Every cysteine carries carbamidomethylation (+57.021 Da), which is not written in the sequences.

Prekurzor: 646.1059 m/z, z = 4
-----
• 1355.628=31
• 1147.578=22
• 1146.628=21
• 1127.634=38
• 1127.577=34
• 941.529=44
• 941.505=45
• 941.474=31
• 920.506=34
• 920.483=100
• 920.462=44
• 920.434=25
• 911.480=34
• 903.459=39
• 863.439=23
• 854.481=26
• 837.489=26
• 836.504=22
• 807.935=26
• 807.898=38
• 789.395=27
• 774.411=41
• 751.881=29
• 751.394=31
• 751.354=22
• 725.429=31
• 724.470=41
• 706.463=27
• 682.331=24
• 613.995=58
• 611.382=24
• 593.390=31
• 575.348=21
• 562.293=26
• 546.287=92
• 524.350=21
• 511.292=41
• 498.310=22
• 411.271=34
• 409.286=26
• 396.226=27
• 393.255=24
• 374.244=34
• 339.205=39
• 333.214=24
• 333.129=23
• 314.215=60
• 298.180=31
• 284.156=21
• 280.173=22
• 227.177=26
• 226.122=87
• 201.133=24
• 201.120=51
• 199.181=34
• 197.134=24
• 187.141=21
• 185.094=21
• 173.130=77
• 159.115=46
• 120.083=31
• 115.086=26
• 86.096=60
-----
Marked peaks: 374.244 y3 +NLK | 511.292 y4 +H | 725.429 y6 +TL | 854.481 y7 +E | 941.505 y8 +S | 1127.577 y9 +W | 751.354 y13^2 | 807.898 y14^2 +I | 920.462 y16^2 +PQ | 201.120 b2 +SL | 863.439 y15-NH3^2 | 409.286 b4-H2O | 611.382 b6-H2O | 724.470 b7-H2O | 173.130 a2 | 86.096 imm. L/I
Rank 1: SLLLTTIPQIGSTEWSETLHNLK
Confidence: highly likely
Not ruled out: none close
Modified residues: none
Precursor mass error: +5.6 ppm
Matched intensity: 28%
Cleavages seen: 10 of 22
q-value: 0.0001
Observed mass: 2580.394 Da
Order not fixed by the main ion series: S1-L2, L3-I7, P8-Q9, G11-E14, T18-L19, N21-K23

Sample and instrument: The sample under study is from Homo sapiens. The peptides result from digestion with trypsin. Tandem mass spectra were obtained on TripleTOF 5600.